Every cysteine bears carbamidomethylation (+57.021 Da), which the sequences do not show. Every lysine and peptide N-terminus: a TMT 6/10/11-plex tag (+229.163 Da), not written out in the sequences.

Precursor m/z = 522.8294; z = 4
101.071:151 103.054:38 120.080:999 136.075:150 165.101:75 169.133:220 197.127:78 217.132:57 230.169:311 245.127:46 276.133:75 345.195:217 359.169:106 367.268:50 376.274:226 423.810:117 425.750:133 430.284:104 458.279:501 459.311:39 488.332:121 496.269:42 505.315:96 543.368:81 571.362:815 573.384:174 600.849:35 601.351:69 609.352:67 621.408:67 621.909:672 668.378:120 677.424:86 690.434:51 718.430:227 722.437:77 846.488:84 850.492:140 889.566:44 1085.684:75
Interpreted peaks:
376.274 y1 +K
367.268 y2^2 +K
423.810 y3^2 +L
488.332 y4^2 +E
573.384 y6^2 +VA
621.909 y7^2 +P
345.195 b1 +D
458.279 b2 +L
571.362 b3 +L
718.430 b4 +F
846.488 b5 +Q
677.424 y8-17^2
430.284 a2
543.368 a3
690.434 a4
169.133 internal PV-28
197.127 internal PV
276.133 internal FQ
101.071 immonium Q
120.080 immonium F
230.169 intact tag
Top candidate: DLLFQPVAELKK, very strong
PTMs: only the fixed ones | Molecular formula: C90[13C]12H169N18[15N]3O24 | Mass error: -3.7 ppm | Explained intensity: 78% | Bonds covered: 10 of 11 | Protein match: ATP-dependent 6-phosphofructokinase, platelet type (Pfkp, Q9WUA3) | Position in protein: 725-736

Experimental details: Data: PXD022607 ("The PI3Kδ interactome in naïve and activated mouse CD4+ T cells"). The sample under study is from Mus musculus. Recorded for this sample: material: CD4+ T cell blasts; extract: streptavidin affinity purification; mixed: p110δ-AviTag vs control pull-down, unstimulated vs TCR-stimulated. The proteins underwent trypsin digestion. Fragmentation was carried out by HCD, with Q Exactive Plus as the instrument.